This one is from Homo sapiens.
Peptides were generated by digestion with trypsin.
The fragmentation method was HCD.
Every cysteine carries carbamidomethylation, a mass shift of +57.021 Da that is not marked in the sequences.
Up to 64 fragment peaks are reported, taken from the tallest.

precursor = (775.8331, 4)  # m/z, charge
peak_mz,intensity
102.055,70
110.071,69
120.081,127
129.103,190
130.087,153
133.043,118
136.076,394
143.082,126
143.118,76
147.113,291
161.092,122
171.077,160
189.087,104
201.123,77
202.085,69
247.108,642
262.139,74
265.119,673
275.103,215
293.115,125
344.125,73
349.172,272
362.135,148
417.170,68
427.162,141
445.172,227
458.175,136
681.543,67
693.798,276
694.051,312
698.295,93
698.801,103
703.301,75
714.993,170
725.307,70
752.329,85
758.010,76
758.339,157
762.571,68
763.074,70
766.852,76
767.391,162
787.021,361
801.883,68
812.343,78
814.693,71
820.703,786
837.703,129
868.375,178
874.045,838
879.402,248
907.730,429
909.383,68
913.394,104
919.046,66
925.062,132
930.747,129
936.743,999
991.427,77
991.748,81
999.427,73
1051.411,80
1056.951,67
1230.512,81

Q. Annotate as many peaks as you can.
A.
m/z 147.113: y1
m/z 262.139: y2
m/z 349.172: y3
m/z 725.307: y6
m/z 812.343: y7
m/z 913.394: y8
m/z 879.402: y15 2+
m/z 714.993: y19 3+
m/z 758.010: y20 3+
m/z 787.021: y21 3+
m/z 820.703: y22 3+
m/z 874.045: y23 3+
m/z 907.730: y24 3+
m/z 936.743: y25 3+
m/z 293.115: b2
m/z 129.103: y1-H2O
m/z 130.087: y1-NH3
m/z 275.103: b2-H2O
m/z 362.135: b3-H2O
m/z 999.427: b17-H2O 2+
m/z 102.055: a1
m/z 265.119: a2
m/z 161.092: int. ST-CO
m/z 171.077: int. ST-H2O
m/z 189.087: int. ST
m/z 202.085: int. SN
m/z 120.081: immonium F
m/z 133.043: immonium C(cam)
m/z 136.076: immonium Y
m/z 758.339: y20 3+ isotope

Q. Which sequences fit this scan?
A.
* EYSTCTSEGRGDGRLWCATTSNFDSDK [confident]

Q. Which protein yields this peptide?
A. Matrix metalloproteinase-9 (MMP9, P14780), residues 357 to 383.

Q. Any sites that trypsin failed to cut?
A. 2 in total, after R10 and R14.

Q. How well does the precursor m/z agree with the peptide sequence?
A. m/z (calc) = 775.8306; error = +3.2 ppm.